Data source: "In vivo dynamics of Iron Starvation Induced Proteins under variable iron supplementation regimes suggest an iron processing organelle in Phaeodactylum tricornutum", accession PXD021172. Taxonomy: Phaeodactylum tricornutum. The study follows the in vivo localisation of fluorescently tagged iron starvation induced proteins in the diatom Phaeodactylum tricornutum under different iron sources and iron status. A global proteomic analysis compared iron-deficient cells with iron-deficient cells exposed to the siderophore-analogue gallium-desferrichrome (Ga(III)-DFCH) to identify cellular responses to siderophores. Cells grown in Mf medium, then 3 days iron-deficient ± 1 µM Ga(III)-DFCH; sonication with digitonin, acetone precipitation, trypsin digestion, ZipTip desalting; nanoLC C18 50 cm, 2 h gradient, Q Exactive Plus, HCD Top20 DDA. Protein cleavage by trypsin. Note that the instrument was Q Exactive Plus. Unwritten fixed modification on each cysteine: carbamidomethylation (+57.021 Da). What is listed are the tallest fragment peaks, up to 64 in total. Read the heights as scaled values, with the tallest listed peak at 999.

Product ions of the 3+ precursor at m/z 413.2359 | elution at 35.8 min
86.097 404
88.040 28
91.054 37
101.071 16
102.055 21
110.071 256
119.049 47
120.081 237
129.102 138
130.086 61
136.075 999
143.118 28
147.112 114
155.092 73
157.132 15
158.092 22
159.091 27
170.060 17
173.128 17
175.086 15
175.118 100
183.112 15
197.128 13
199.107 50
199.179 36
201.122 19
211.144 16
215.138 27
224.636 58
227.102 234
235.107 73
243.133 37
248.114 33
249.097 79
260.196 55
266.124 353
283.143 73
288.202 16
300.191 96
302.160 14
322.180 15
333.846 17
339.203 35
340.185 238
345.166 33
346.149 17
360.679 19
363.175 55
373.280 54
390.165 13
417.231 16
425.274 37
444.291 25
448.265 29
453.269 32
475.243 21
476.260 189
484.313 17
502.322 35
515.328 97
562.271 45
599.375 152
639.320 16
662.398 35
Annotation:
136.075 immonium Y
86.097 immonium L/I
266.124 b2
110.071 immonium H
340.185 internal PEL
227.102 internal PE
476.260 b4
599.375 y5
129.102 y1-18
147.112 y1
300.191 y5^2+
249.097 b2-17
130.086 y1-17
363.175 b3
260.196 y2
373.280 y3
199.107 internal PE-28
243.133 internal EL
339.203 internal QPL
502.322 y4
345.166 b3-18
248.114 b2-18
453.269 internal PELI
448.265 a4
215.138 internal EL-28
102.055 immonium E
484.313 y4-18
346.149 b3-17
211.144 internal PL
101.071 immonium Q
639.320 b5
390.165 internal YPE
Suggested sequence: HQPLYPELIK
Assignment confidence: 99%
Other candidates: none close
Formula: C59H92N14O15 | Calculated monoisotopic mass: 1236.6867 Da | Mass error: -0.6 ppm | Share of listed intensity explained: 75% | Precursor neutral mass: 1236.686 Da